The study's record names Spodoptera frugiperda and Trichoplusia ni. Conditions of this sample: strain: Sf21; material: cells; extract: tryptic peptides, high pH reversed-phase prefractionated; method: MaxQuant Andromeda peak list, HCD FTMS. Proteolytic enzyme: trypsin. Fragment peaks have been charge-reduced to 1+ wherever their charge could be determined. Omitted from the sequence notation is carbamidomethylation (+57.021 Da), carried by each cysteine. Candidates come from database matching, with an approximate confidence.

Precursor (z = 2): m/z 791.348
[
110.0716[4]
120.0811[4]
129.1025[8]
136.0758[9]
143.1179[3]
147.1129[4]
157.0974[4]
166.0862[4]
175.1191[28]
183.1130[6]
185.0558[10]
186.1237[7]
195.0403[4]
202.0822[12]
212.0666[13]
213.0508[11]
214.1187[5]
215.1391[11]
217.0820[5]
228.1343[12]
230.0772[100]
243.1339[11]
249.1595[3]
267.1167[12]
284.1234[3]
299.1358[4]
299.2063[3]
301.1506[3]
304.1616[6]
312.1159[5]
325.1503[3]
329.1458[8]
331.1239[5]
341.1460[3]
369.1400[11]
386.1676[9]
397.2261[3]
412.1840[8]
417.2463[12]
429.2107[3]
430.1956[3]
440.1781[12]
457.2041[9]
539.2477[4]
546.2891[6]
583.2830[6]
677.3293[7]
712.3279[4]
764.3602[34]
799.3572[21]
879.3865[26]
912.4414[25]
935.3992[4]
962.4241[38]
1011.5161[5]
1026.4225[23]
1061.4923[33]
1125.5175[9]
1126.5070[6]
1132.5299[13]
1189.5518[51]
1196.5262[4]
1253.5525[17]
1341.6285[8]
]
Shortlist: {"DNVGAVM[+15.9949]DSMELER": 0.99}
Modifications: oxidation on M7
Molecular formula: C62H104N18O26S2
Matched intensity: 74%
Bonds covered: 12 of 13
Measured neutral mass: 1580.681 Da
Order not shown by the fragments: D1-N2
What each peak is:
mz,ion
175.1191,y1
304.1616,y2
417.2463,y3
546.2891,y4
677.3293,y5
764.3602,y6
879.3865,y7
1026.4225,y8
1196.5262,y10
1253.5525,y11
230.0772,b2
329.1458,b3
386.1676,b4
457.2041,b5
962.4241,y8-64
1061.4923,y9-64
1132.5299,y10-64
1189.5518,y11-64
212.0666,b2-18
213.0508,b2-17
312.1159,b3-17
369.1400,b4-17
440.1781,b5-17
539.2477,b6-17
202.0822,a2
301.1506,a3
429.2107,a5
129.1025,internal VG-28
157.0974,internal VG
186.1237,internal NV-28
214.1187,internal NV
215.1391,internal EL-28
228.1343,internal VGA
243.1339,internal EL